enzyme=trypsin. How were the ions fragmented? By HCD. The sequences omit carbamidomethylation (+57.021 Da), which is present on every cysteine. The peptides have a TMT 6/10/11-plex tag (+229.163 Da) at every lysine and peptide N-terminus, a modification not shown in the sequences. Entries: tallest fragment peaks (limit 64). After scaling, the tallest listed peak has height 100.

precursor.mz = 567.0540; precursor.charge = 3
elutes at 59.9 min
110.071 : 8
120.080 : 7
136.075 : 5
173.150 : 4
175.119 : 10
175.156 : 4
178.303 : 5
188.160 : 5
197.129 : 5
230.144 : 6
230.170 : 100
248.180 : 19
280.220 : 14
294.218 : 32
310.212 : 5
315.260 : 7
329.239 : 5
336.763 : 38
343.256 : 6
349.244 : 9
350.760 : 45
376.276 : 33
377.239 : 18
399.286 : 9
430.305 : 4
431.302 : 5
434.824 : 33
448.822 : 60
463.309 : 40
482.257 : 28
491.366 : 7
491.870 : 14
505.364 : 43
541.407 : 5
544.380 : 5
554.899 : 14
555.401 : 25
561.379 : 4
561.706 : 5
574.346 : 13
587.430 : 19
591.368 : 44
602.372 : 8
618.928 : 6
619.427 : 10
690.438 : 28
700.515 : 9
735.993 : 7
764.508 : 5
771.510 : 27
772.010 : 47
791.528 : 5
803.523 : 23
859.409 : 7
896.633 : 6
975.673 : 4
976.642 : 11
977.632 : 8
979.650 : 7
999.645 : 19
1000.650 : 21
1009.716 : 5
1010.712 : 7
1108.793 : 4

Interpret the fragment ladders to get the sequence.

Precursor neutral mass is 1698.140 Da (m/z 567.0540, charge state 3+).

y ions in order from the C-terminus, measured from water plus a proton (19.018):
y1 376.276: +357.258 = K(+229.16)
y2 463.309: +87.033 = S
y3 591.368: +128.059 = Q
y4 690.438: +99.070 = V
y5 803.523: +113.085 = L/I
y7 999.645: +196.122 = possibly P + V (order not shown)
Remaining mass between the last y ion and MH+: 699.50 = possibly K(+229.16) + L/I, after taking off the terminal +229.16 (order not shown)

The b series goes from the N-terminus, and its starting value is a proton (1.007):
b1 587.430: +586.423 = K(+229.16) with the terminal +229.16
b2 700.515: +113.085 = L/I
b4 896.633: +196.118 = possibly P + V (order not shown)
b5 1009.716: +113.083 = L/I
b6 1108.793: +99.077 = V
MH+ minus water minus the last b ion: 572.34 = an unassigned stretch

So far the sequence reads KL[gap 196.118]LVQSK, with masses in place of the unread parts. Each L may be isoleucine.

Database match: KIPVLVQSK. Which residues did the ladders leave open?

- PV: calculated 196.121, observed 196.118
Total: 1698.138 Da calculated, 1698.140 Da from the precursor.

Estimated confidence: 0.99
Peaks accounted for:
197.13,int. PV
230.17,cleaved tag
294.22,b1++
310.21,int. IPV
350.76,b2++
376.28,y1
399.29,b3++
448.82,b4++
463.31,y2
505.36,b5++
554.90,b6++
561.38,parent-NH3+++
574.35,y3-NH3
587.43,b1
591.37,y3
618.93,b7++
619.43,b7++ iso1
690.44,y4
700.52,b2
803.52,y5
896.63,b4
999.65,y7
1000.65,y7 iso1
1009.72,b5
1108.79,b6